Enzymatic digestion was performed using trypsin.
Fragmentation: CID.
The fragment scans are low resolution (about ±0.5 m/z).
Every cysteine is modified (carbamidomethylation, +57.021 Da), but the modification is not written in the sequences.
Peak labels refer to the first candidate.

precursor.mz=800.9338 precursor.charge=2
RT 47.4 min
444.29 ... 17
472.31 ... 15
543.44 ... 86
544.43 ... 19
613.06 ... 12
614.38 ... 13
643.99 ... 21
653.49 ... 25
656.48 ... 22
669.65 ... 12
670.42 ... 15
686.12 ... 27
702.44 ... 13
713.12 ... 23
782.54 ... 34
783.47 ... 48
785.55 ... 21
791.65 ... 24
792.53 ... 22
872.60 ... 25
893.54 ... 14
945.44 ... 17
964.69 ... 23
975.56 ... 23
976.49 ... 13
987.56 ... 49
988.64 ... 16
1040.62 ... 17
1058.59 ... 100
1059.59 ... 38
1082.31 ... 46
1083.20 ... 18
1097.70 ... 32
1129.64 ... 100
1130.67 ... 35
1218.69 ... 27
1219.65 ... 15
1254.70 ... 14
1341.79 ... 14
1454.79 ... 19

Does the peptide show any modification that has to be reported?
None.

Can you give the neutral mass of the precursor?
(m/z − 1.00728) × 2 = 1599.853 Da.

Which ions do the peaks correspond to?
543.44 (y5) | 656.48 (y6 +L) | 785.55 (y7 +E) | 872.60 (y8 +S) | 987.56 (y9 +D) | 1058.59 (y10 +A) | 1129.64 (y11 +A) | 686.12 (y14^2 +AGI) | 472.31 (b5) | 614.38 (b7 +AA) | 945.44 (b10 +DSE) | 1254.70 (b13 +LPV) | 1454.79 (b15 +TV) | 613.06 (y12-H2O^2) | 444.29 (a5) | 1040.62 (y10-H2O or b11-H2O) | 544.43 (y5 isotope) | 988.64 (y9 isotope) | 1059.59 (y10 isotope) | 1130.67 (y11 isotope)

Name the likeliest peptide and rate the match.
MVAGIAADSELPVTVK
P(correct): 99%